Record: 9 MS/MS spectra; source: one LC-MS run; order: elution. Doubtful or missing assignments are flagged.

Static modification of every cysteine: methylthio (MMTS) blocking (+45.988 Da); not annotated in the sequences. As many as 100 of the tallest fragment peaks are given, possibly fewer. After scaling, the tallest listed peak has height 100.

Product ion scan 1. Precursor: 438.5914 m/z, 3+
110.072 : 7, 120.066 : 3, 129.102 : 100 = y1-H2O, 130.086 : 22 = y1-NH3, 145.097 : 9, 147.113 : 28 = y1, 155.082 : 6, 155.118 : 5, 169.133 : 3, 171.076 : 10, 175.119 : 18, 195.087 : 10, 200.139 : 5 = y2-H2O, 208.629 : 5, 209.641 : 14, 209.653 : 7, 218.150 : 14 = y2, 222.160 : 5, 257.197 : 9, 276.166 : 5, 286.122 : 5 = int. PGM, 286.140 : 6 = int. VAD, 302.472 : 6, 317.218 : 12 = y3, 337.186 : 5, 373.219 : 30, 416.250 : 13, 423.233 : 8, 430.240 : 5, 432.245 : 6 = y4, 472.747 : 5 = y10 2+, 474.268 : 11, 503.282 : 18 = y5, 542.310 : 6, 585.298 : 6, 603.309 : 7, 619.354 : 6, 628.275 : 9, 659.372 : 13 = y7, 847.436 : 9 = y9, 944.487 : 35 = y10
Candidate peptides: {"IKKPGMGVADVAK": "almost certain"}

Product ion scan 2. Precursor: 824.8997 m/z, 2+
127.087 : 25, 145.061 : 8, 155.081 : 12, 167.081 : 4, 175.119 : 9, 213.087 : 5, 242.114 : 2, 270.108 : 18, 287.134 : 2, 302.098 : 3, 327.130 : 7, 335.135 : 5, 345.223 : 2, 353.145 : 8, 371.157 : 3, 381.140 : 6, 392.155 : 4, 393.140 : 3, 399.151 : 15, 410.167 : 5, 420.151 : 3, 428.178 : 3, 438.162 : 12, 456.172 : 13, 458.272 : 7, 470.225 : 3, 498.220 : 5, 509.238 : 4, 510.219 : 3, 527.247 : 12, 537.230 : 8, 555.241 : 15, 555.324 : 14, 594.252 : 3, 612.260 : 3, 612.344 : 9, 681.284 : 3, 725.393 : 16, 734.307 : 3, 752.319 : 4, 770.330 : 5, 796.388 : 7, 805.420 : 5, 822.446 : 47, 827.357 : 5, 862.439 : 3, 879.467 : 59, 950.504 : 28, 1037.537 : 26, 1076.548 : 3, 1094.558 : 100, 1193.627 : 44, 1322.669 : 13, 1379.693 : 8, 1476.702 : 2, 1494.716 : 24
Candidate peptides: no peptide assigned

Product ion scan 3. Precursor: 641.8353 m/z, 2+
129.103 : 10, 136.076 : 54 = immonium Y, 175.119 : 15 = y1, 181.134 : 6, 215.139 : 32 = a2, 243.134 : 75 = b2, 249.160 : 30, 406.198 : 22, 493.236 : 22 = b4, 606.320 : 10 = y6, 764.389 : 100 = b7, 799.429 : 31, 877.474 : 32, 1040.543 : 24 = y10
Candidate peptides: {"(+42.01)-TVSYALSVSSAR": "about even", "(+42.01)-TVYSALSVSSAR": "less likely"}

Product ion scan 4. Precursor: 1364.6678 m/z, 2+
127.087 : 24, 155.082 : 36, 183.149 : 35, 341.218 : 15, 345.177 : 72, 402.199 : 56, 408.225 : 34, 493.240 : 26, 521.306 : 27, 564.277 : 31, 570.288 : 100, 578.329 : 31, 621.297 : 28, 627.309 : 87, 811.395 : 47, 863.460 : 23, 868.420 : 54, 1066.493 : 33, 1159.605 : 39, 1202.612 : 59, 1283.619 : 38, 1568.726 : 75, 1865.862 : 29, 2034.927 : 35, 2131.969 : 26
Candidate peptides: unassigned

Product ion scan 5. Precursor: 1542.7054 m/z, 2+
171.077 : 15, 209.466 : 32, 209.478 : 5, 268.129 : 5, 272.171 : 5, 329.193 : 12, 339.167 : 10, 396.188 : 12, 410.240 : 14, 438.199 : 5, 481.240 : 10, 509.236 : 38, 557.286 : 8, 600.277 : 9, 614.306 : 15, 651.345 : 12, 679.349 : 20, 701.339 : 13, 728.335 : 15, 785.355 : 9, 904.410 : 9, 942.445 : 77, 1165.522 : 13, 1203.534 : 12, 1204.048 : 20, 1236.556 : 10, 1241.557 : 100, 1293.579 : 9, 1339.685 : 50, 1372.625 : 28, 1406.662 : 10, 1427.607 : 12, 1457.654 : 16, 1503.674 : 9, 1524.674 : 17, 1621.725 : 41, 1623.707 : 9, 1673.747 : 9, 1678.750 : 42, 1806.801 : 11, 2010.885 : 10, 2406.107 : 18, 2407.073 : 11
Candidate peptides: no confident match

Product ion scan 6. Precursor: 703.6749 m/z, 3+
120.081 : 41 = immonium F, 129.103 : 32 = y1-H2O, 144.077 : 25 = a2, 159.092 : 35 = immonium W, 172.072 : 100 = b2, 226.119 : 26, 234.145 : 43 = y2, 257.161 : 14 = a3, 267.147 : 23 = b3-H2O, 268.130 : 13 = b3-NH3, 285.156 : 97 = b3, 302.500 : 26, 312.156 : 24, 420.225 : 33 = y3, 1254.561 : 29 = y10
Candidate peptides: {"NGLISELQFDKEDAEWSK": "highly likely"}

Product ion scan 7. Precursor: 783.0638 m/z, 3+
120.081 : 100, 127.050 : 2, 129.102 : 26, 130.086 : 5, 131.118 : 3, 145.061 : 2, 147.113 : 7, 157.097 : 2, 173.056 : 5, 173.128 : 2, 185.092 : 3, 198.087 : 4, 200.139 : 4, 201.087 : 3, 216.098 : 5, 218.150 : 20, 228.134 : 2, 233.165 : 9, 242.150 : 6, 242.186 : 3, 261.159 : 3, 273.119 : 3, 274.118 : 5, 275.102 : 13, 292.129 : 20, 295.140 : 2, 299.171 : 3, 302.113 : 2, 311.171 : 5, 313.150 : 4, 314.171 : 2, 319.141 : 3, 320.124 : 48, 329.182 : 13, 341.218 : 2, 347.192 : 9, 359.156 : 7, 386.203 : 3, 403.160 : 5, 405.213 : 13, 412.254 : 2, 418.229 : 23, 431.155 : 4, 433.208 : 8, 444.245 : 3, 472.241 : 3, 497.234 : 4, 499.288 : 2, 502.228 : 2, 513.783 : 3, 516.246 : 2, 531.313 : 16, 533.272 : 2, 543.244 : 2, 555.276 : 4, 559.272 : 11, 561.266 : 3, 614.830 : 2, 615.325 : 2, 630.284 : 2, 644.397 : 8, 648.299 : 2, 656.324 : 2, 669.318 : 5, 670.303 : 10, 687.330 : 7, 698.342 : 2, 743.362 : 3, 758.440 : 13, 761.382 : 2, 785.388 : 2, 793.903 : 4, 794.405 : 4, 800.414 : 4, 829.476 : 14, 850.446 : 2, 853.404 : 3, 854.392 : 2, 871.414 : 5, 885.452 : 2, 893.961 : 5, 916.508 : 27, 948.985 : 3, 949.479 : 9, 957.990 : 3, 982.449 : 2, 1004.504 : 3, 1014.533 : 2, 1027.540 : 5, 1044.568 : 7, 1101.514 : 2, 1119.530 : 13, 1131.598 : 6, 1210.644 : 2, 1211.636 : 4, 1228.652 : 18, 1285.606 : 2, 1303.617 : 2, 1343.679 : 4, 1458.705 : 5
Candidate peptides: no confident match
A peptide near this m/z would explain some peaks: NGFIQSLKDDPSQSANLLAEAK (3+), giving y1 147.113, y2 218.150, b3 319.141, y3 347.192, y4 418.229, y5 531.313, y6 644.397, y7 758.440, y8 829.476, y9 916.508, y10 1044.568, y11 1131.598, y12 1228.652, y13 1343.679, y14 1458.705

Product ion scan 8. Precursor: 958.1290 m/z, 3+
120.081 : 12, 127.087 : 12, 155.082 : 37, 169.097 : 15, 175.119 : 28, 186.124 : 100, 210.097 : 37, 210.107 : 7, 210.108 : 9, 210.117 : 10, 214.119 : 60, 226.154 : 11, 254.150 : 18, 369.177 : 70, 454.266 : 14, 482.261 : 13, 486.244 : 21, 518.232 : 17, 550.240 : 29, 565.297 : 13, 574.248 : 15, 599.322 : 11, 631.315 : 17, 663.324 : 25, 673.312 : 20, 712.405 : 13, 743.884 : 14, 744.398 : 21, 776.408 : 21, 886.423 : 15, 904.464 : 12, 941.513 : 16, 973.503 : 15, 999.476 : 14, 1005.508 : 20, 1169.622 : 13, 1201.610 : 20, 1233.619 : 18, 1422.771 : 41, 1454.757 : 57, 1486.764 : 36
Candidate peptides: unidentified

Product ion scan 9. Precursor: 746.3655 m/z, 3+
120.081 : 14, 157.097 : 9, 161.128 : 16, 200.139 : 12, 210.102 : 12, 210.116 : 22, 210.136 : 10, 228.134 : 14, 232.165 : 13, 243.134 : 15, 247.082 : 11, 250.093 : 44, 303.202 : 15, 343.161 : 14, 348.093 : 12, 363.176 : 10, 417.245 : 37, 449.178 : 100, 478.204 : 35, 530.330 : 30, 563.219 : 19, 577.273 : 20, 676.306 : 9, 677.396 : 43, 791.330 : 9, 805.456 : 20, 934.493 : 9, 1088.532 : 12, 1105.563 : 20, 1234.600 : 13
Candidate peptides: none found

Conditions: Species in the dataset: Caenorhabditis elegans and Homo sapiens. The enzyme used for digestion was trypsin. Note that fragmentation was by HCD.